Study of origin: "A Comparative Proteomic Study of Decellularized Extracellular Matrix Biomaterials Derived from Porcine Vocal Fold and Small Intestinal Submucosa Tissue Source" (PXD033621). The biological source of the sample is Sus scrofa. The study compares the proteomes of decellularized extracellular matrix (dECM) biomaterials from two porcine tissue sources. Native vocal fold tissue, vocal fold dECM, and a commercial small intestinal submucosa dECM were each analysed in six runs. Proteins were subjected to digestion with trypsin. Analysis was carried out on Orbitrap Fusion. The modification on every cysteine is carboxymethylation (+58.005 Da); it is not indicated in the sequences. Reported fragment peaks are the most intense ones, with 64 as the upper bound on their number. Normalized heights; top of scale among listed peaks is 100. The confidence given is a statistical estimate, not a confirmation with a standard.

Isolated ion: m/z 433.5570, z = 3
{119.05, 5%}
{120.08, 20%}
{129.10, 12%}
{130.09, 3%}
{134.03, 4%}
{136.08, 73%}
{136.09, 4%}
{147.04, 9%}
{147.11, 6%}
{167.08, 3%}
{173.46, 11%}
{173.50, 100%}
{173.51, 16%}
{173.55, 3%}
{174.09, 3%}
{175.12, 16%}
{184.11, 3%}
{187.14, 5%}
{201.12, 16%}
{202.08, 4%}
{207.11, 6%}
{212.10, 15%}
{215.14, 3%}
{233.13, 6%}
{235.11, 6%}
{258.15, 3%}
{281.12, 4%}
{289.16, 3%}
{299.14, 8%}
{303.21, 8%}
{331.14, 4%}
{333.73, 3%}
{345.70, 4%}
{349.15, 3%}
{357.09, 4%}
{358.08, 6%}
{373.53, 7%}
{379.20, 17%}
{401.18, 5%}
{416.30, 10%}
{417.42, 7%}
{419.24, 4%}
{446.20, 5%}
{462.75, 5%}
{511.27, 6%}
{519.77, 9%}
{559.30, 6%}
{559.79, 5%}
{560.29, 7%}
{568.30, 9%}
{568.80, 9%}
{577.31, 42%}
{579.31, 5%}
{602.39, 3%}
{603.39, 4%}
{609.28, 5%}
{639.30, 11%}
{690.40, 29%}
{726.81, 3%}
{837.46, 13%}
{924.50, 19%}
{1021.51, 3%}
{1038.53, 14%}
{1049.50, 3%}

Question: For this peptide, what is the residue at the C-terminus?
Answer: It is arginine (R).

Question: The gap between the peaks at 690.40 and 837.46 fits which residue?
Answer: The observed gap, 147.06, agrees with the residue mass of phenylalanine (F), 147.07.

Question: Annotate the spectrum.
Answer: y1 +R 175.12; y2 +K 303.21; y3 +L 416.30; y4 +C 577.31; y4^2+ 289.16; y5 +I 690.40; y5^2+ 345.70; y6 +F 837.46; y6^2+ 419.24; y7 +S 924.50; y7^2+ 462.75; y8 +N 1038.53; y8^2+ 519.77; y9^2+ +P 568.30; y9^3+ 379.20; b5 609.28; y4-17 560.29; y8-17 1021.51; y8-17^2+ 511.27; y9-18^2+ 559.30; y9-17^2+ 559.79; a2 233.13; NS-28 internal 174.09; PN-28 internal 184.11; NS internal 202.08; SF-28 internal 207.11; PN internal 212.10; SF internal 235.11; PNS-18 internal 281.12; PNS internal 299.14; NSF-18 internal 331.14; NSF internal 349.15; PNSF internal 446.20; immonium F 120.08; immonium Y 136.08; y9^2+ iso1 568.80

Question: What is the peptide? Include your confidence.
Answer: YPNSFICLKR
Probability: 99%